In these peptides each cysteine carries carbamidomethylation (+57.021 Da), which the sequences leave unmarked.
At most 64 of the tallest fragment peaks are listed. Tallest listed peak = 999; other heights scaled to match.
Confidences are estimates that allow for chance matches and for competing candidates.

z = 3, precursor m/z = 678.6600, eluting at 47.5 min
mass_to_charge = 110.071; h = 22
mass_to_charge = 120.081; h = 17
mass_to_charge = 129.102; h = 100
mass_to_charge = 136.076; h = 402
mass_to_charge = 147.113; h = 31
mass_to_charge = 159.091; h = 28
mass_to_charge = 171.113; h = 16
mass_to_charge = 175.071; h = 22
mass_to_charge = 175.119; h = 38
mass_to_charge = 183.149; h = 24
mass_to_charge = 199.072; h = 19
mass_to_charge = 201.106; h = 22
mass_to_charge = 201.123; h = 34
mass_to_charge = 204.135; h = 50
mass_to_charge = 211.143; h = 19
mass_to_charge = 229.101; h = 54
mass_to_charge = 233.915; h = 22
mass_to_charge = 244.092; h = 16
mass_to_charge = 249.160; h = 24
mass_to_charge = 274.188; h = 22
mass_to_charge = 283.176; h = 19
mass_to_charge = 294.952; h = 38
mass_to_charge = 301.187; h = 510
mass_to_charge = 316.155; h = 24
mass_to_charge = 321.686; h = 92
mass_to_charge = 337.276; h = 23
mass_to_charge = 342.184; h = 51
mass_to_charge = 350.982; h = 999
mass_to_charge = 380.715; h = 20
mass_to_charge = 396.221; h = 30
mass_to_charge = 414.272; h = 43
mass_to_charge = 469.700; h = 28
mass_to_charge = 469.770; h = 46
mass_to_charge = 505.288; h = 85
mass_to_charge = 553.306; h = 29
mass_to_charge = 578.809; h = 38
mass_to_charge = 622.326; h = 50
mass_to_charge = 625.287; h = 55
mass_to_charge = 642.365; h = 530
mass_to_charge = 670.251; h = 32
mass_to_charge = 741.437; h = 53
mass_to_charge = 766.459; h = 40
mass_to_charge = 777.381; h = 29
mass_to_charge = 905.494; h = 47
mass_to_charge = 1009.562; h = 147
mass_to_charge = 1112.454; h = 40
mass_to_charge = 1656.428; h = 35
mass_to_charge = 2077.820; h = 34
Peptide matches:
1. SSPLGQNDNSEYVPMLPGK selected as M+1: 0.90
Bond coverage: 7 of 18; Protein: Insulin receptor substrate 4 (IRS4, O14654); Position in protein: 817-835; Protein's organism: Homo sapiens; Neutral mass: 2032.958 Da (M+1 peak)
What each peak is: 147.11: y1+, 204.14: y2+, 301.19: y3+, 414.27: y4+, 642.37: y6+, 321.69: y6++, 741.44: y7+, 175.07: b2+, 129.10: y1-H2O+, 283.18: y3-H2O+, 1112.45: b11-NH3+, 171.11: internal-LG, 183.15: internal-PL-CO, 201.11: internal-PM-CO, 211.14: internal-PL, 229.10: internal-PM, 342.18: internal-PML, 396.22: internal-PLGQ, 136.08: immonium Y

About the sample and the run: The sample was prepared from Homo sapiens. Proteolysis: trypsin. Peptide fragmentation: HCD.